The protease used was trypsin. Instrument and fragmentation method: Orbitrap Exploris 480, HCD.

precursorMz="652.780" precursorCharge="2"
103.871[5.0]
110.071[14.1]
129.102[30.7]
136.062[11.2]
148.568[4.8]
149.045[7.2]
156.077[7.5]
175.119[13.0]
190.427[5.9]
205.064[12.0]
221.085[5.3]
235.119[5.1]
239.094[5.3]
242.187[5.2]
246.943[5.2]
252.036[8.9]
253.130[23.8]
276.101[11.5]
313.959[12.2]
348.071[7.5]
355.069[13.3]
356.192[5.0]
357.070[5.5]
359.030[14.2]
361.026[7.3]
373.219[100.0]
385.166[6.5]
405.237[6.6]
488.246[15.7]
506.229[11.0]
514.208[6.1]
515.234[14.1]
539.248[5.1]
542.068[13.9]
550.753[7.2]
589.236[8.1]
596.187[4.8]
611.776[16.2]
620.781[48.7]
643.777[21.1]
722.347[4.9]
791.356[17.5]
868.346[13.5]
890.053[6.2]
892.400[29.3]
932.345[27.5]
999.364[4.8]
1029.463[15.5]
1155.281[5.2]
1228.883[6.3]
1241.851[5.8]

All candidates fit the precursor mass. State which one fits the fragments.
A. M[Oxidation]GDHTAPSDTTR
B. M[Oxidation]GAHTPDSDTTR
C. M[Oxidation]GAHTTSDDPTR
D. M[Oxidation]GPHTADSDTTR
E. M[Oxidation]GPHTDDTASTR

Best fit: C
Matched b and y fragment ions: 3 for A, 9 for B, 12 for C, 3 for D and 3 for E.

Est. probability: 99%
Peak assignments: imm(H) at 110.071; y1+ at 175.119; b2+ at 205.064; b3+ at 276.101; y3-NH3+ at 356.192; y3+ at 373.219; y4+ at 488.246; y9-H2O++ at 506.229; b5+ at 514.208; y9++ at 515.234; y10++ at 550.753; prec-CH4SO++ at 620.781; prec-H2O++ at 643.777; y7+ at 791.356; b9-CH4SO+ at 868.346; y8+ at 892.400; b9+ at 932.345; y9+ at 1029.463